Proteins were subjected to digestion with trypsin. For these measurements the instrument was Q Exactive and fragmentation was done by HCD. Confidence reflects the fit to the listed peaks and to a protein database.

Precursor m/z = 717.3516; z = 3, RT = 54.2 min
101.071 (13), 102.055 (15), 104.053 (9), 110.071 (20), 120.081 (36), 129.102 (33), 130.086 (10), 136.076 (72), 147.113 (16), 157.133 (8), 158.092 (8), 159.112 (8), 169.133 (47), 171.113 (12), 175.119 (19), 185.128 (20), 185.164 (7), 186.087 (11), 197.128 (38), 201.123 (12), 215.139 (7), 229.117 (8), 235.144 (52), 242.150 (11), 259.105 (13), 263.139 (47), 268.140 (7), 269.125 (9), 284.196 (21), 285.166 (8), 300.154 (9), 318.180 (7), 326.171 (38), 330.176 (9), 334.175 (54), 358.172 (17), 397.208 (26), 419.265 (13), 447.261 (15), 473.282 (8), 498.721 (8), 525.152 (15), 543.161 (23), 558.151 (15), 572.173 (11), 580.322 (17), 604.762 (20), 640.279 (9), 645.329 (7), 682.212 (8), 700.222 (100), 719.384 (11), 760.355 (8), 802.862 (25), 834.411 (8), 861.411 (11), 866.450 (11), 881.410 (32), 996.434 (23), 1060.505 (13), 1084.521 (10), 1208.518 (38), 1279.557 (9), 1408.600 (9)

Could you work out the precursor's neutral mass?
A neutral mass of 2149.033 Da follows from (m/z − 1.00728) × 3.

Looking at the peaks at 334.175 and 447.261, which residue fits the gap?
Gap 113.086: leucine or isoleucine (L/I), residue mass 113.084.

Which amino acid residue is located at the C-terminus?
It is arginine (R).

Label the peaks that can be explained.
| m/z | ion |
|---|---|
| 102.055 | imm(E) |
| 136.076 | imm(Y) |
| 158.092 | y1-NH3 |
| 175.119 | y1 |
| 235.144 | a2 |
| 263.139 | b2 |
| 284.196 | internal VAL |
| 300.154 | internal VEA |
| 326.171 | internal PVE |
| 334.175 | b3 |
| 358.172 | internal DKN |
| 397.208 | internal PVEA |
| 419.265 | a4 |
| 447.261 | b4 |
| 498.721 | y8(2+) |
| 580.322 | y4 |
| 604.762 | y10(2+) |
| 640.279 | y11(2+) |
| 802.862 | y14(2+) |
| 881.410 | y7 |
| 996.434 | y8 |
| 1208.518 | y10 |
| 1279.557 | y11 |
| 1408.600 | y12 |

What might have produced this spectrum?
YVALVPVEAPDN[+0.9840]GEDKNYR
Probability: 99%
Not ruled out: n/a

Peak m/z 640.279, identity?
What appears at m/z 640.279 is y11(2+), namely the last 11 residues (APDNGEDKNYR), charge 2+.